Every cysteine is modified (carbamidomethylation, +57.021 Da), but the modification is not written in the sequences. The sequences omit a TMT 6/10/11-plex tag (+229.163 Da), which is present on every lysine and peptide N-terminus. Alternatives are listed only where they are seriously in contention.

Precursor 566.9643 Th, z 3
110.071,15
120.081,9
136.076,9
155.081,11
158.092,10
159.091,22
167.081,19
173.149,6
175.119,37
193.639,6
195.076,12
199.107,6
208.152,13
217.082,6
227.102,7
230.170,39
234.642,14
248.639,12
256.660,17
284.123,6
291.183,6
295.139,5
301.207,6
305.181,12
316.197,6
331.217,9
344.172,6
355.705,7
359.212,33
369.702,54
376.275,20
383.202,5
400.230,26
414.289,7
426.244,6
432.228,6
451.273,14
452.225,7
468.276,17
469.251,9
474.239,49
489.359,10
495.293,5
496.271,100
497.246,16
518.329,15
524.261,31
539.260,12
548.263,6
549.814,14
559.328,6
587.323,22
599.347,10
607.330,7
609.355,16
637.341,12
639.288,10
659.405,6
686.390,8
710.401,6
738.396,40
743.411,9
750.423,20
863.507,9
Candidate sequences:
- EHIEIIAPS[+79.9663]PQR, 0.99
Mods: phosphorylation on S9
Formula: C69[13C]4H121N19[15N]O24P
Monoisotopic mass: 1697.8705 Da
Mass error: +0.3 ppm
Explained intensity: 50%
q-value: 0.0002
Protein: Eukaryotic translation initiation factor 2-alpha kinase 3 (EIF2AK3, Q9NZJ5)
Observed mass: 1697.871 Da
Marked peaks:
110.071,15 = imm H
120.081,9 = unassigned
136.076,9 = unassigned
155.081,11 = unassigned
158.092,10 = y1-NH3
159.091,22 = unassigned
167.081,19 = unassigned
173.149,6 = unassigned
175.119,37 = y1
193.639,6 = unassigned
195.076,12 = unassigned
199.107,6 = unassigned
208.152,13 = unassigned
217.082,6 = unassigned
227.102,7 = unassigned
230.170,39 = whole tag
234.642,14 = unassigned
248.639,12 = b2(2+)
256.660,17 = unassigned
284.123,6 = unassigned
291.183,6 = unassigned
295.139,5 = unassigned
301.207,6 = unassigned
305.181,12 = b3(2+)
316.197,6 = unassigned
331.217,9 = a1
344.172,6 = unassigned
355.705,7 = unassigned
359.212,33 = b1
369.702,54 = b4(2+)
376.275,20 = unassigned
383.202,5 = y3-NH3
400.230,26 = y3
414.289,7 = unassigned
426.244,6 = b5(2+)
432.228,6 = unassigned
451.273,14 = unassigned
452.225,7 = unassigned
468.276,17 = a2
469.251,9 = y4-H3PO4
474.239,49 = unassigned
489.359,10 = unassigned
495.293,5 = unassigned
496.271,100 = b2
497.246,16 = unassigned
518.329,15 = unassigned
524.261,31 = unassigned
539.260,12 = unassigned
548.263,6 = unassigned
549.814,14 = unassigned
559.328,6 = unassigned
587.323,22 = unassigned
599.347,10 = unassigned
607.330,7 = unassigned
609.355,16 = b3
637.341,12 = y6-H3PO4
639.288,10 = unassigned
659.405,6 = unassigned
686.390,8 = unassigned
710.401,6 = a4
738.396,40 = b4
743.411,9 = unassigned
750.423,20 = y7-H3PO4
863.507,9 = y8-H3PO4

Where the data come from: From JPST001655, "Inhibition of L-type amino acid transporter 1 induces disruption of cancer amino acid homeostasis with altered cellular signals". The sample derives from Homo sapiens. The proteins were cleaved with trypsin. What were the spectra measured on? Q Exactive.